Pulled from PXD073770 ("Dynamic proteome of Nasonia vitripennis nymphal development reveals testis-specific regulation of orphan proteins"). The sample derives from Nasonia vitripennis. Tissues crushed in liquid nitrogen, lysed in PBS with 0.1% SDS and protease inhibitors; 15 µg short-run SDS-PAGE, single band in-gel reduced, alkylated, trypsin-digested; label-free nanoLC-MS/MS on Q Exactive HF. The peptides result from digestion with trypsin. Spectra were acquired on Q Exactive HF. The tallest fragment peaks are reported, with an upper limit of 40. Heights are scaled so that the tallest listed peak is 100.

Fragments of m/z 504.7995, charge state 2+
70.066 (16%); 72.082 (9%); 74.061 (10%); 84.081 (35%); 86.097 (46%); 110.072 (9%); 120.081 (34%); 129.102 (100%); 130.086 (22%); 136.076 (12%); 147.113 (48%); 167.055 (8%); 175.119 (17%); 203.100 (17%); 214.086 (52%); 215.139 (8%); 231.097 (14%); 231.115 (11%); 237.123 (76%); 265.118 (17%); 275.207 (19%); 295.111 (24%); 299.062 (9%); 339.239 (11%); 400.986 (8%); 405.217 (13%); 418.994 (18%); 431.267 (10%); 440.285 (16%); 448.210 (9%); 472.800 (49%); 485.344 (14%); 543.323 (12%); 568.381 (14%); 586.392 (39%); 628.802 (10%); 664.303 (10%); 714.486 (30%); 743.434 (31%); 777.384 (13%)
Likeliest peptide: FM[Oxidation]KPTLKK, 99%
Calculated monoisotopic mass: 1007.5838 Da
Matched intensity: 56%
Backbone bonds with an ion: 5 of 7
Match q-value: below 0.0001
Neutral mass: 1007.584 Da
Ion assignments:
  70.07 imm. P
  74.06 imm. T
  84.08 imm. K-NH3
  86.10 imm. L/I
  120.08 imm. F
  129.10 y1-H2O+
  130.09 y1-NH3+
  147.11 y1+
  275.21 y2+
  295.11 b2+
  431.27 y7++
  440.29 KPTL internal
  472.80 p-CH4SO++
  568.38 y5-H2O+
  586.39 y5+
  714.49 y6+